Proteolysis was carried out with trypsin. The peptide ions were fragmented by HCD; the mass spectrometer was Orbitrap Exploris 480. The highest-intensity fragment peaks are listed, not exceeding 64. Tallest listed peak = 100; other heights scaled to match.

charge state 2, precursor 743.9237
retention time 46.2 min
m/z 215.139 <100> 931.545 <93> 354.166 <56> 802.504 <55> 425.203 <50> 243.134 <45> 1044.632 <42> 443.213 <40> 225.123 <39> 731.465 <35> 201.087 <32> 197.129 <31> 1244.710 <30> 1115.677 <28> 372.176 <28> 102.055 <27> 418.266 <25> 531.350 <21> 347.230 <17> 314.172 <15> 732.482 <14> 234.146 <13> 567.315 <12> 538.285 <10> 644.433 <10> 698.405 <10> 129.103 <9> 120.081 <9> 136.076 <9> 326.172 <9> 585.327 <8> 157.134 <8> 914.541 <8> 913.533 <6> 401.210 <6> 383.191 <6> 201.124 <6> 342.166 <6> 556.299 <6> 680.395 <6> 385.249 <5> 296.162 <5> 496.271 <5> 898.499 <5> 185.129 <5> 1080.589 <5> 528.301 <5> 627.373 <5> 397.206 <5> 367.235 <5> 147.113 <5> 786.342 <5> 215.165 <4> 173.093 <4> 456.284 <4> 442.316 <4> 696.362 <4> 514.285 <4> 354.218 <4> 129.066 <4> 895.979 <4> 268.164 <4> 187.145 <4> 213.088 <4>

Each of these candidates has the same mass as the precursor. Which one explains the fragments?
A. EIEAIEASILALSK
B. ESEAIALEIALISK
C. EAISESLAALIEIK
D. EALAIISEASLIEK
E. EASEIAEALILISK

Which one? A, EIEAIEASILALSK. Matching the b and y ions to the spectrum gives 16 for A, 5 for B, 4 for C, 5 for D and 4 for E.

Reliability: 0.99
What each peak is:
- y1, 147.113
- y2, 234.146
- y3, 347.230
- y4, 418.266
- y5, 531.350
- y6, 644.433
- y7, 731.465
- y8, 802.504
- y9, 931.545
- y10, 1044.632
- y11, 1115.677
- y12, 1244.710
- b2, 243.134
- b3, 372.176
- b4, 443.213
- b5, 556.299
- y1-H2O, 129.103
- y9-H2O, 913.533
- b2-H2O, 225.123
- b3-H2O, 354.166
- b4-H2O, 425.203
- b5-H2O, 538.285
- a1, 102.055
- a2, 215.139
- a5, 528.301
- int(AI-CO), 157.134
- int(EA-CO), 173.093
- int(AI), 185.129
- int(EA), 201.087
- int(SI), 201.124
- int(IEA-H2O), 296.162
- int(IEA), 314.172